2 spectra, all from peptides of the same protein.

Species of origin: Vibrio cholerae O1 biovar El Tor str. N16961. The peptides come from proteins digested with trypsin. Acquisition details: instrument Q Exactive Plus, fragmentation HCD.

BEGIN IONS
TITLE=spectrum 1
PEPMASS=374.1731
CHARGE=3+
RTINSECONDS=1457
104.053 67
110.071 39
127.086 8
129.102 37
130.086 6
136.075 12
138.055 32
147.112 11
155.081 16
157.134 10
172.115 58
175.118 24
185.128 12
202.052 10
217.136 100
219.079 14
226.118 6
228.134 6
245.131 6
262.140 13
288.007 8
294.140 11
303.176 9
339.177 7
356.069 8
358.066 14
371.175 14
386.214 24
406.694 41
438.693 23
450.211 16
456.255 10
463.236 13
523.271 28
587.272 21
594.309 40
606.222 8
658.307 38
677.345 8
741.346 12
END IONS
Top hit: MIAM(ox)AHM(ox)QR
Assignment confidence: 0.99
Identified fragments:
  104.053 imm M
  110.071 imm H
  157.134 int. IA-CO
  175.118 y1+
  185.128 int. IA
  217.136 a2+
  219.079 int. AM(ox)
  245.131 b2+
  262.140 y4-CH4SO++
  294.140 y4++
  303.176 y2+
  386.214 y3-CH4SO+
  406.694 y7-CH4SO++
  438.693 y7++
  450.211 y3+
  523.271 y4-CH4SO+
  587.272 y4+
  594.309 y5-CH4SO+
  658.307 y5+
  741.346 y6-CH4SO+

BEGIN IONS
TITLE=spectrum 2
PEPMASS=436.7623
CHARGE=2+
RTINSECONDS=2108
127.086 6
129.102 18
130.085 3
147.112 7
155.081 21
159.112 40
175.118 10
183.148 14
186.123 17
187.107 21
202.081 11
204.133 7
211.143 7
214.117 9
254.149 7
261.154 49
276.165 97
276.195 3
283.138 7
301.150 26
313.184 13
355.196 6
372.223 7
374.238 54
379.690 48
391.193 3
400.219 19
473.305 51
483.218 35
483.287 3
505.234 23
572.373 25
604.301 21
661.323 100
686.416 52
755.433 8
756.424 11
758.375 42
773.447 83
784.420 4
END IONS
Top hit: VSNVVIGGK
Assignment confidence: 0.99
Identified fragments:
  129.102 y1-H2O+
  130.085 y1-NH3+
  147.112 y1+
  159.112 a2+
  186.123 y2-H2O+
  187.107 b2+
  202.081 int. SN
  204.133 y2+
  214.117 int. NV
  261.154 y3+
  283.138 b3-H2O+
  301.150 b3+
  313.184 int. NVV
  372.223 a4+
  374.238 y4+
  400.219 b4+
  473.305 y5+
  572.373 y6+
  686.416 y7+
  755.433 y8-H2O+
  756.424 y8-NH3+
  773.447 y8+

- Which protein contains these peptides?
  5'-nucleotidase (nutA, Q9KQ30).

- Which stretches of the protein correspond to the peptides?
  MIAMAHMQR (391-399), VSNVVIGGK (478-486).

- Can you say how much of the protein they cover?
  Covered residues: 18/553 (3%).